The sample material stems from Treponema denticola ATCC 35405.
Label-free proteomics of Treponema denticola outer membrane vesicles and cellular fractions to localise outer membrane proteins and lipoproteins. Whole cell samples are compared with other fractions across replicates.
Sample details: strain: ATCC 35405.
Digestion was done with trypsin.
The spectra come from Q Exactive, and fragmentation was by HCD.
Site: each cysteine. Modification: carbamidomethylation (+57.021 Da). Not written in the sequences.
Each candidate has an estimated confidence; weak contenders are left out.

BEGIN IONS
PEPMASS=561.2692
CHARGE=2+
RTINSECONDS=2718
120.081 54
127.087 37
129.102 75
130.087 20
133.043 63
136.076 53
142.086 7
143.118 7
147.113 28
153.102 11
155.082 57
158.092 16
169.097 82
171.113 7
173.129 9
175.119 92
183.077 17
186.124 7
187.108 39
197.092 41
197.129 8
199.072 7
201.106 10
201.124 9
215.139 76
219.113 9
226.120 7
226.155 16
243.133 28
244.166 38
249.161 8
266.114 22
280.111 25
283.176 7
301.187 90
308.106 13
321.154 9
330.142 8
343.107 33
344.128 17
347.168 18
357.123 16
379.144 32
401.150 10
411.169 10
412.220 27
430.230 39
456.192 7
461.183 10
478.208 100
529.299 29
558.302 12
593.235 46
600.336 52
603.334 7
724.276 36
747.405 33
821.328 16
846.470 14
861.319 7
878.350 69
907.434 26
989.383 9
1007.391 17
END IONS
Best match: E[Methyl]ACFAVEGPK (90%)
PTMs: methylation on E1 | Monoisotopic mass: 1120.5223 Da | Share of listed intensity explained: 43% | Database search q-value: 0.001 | Taxon: Bos taurus | Observed mass: 1120.524 Da | Order not fixed by the main ion series: E1-A2
Fragment assignments:
120.081,Imm-F
129.102,y1-H2O
130.087,y1-NH3
133.043,Imm-C(cam)
147.113,y1
187.108,a2
197.092,b2-H2O
226.155,y2-H2O
244.166,y2
283.176,y3-H2O
301.187,y3
357.123,b3-H2O
379.144,int(ACF)
412.220,y4-H2O
430.230,y4
529.299,y5
593.235,b5
600.336,y6
747.405,y7
907.434,y8